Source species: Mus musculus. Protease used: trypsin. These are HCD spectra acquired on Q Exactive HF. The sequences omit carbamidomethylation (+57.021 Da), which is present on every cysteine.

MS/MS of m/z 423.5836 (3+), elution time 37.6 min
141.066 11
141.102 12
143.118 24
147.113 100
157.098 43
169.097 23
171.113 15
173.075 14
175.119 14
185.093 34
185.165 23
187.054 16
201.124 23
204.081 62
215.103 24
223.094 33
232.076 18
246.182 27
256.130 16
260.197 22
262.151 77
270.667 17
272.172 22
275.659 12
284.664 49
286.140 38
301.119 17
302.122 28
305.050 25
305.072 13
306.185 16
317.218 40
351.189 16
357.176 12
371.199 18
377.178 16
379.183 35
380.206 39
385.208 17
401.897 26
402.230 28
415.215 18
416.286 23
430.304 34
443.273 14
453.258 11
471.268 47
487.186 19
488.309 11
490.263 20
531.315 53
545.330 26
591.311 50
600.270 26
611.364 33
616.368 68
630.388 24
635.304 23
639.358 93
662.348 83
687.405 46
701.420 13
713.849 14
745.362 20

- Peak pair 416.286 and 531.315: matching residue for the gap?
  It works out to 115.029, which fits aspartate (D) (residue mass 115.027).

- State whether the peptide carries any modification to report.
  No modifications to list.

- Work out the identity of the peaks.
  147.113: y_1 +K
246.182: y_2 +V
317.218: y_3 +A
416.286: y_4 +V
531.315: y_5 +D
630.388: y_6 +V
701.420: y_7 +A
171.113: b_2 +AV
471.268: b_5 +RGS
284.664: b_6++ +P
639.358: b_7 +A
453.258: b_5-H2O
275.659: b_6-H2O++
143.118: a_2
443.273: a_5
611.364: a_7
256.130: internal-SPA
286.140: internal-AVD
385.208: internal-AVDV

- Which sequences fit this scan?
  * AVRGSPAVDVAVK, very high, 99%

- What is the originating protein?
  Transthyretin (Ttr, P07309), residues 39 to 51.

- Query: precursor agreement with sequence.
  Theory gives m/z 423.5822; the error is then +3.3 ppm.

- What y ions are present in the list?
  y1, y2, y3, y4, y5, y6 and y7.

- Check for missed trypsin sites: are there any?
  The count is 1, after R3.